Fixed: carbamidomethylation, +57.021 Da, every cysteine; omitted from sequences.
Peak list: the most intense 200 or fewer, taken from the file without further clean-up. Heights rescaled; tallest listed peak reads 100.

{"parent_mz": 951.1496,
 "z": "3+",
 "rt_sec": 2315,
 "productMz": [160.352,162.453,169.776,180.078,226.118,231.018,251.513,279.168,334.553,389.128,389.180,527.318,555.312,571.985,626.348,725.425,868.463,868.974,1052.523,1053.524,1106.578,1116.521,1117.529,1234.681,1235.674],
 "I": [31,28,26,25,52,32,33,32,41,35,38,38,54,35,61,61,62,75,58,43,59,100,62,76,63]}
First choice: [Delta:H(2)C(2)]-KGETIAVM[Oxidation]EDPQYIKLQQDYLQAK
Confidence: 35%
Other possibilities: none found
Labelled peaks: b10 at 1116.521, y10 at 1234.681, y10 13C at 1235.674, y14++ at 868.463, b10 13C at 1117.529, b7 at 725.425, b6 at 626.348, y9 at 1106.578, b10-CH4SO at 1052.523, b5 at 555.312, internal PQ at 226.118, b10-CH4SO 13C at 1053.524, internal PQY at 389.180, a5 at 527.318

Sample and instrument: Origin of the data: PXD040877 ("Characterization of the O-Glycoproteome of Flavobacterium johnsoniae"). Source species: Flavobacterium johnsoniae UW101. Conditions of this sample: strain: UW101; extract: SDS-PAGE gel bands, trypsin digest. The peptides result from digestion with trypsin. MS instrument: Orbitrap Fusion Lumos.